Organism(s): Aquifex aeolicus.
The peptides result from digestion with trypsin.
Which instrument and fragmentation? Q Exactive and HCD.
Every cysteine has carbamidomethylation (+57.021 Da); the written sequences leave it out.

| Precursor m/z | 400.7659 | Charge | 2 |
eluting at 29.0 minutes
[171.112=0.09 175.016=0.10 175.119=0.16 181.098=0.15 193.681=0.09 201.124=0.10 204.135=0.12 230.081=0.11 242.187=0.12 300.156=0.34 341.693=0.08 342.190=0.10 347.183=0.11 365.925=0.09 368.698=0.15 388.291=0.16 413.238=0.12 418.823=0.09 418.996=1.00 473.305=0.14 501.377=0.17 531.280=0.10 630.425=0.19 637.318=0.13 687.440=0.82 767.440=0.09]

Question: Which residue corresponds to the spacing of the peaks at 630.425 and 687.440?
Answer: Here the gap is 57.015, a match for glycine (G) with its residue mass of 57.021.

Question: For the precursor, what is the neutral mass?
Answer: Mass (neutral) 799.517 Da, computed as (m/z − 1.00728) × 2.

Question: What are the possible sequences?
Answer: LGEILKK, strong, 95%

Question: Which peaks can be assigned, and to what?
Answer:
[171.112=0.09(b2) 175.016=0.10(unknown) 175.119=0.16(unknown) 181.098=0.15(unknown) 193.681=0.09(unknown) 201.124=0.10(unknown) 204.135=0.12(unknown) 230.081=0.11(unknown) 242.187=0.12(unknown) 300.156=0.34(b3) 341.693=0.08(unknown) 342.190=0.10(unknown) 347.183=0.11(unknown) 365.925=0.09(unknown) 368.698=0.15(unknown) 388.291=0.16(y3) 413.238=0.12(b4) 418.823=0.09(unknown) 418.996=1.00(unknown) 473.305=0.14(unknown) 501.377=0.17(y4) 531.280=0.10(unknown) 630.425=0.19(y5) 637.318=0.13(unknown) 687.440=0.82(y6) 767.440=0.09(unknown)]

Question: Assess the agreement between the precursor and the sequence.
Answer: Computed m/z 400.7656, giving +0.6 ppm error.

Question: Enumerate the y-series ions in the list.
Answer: y3, y4, y5 and y6.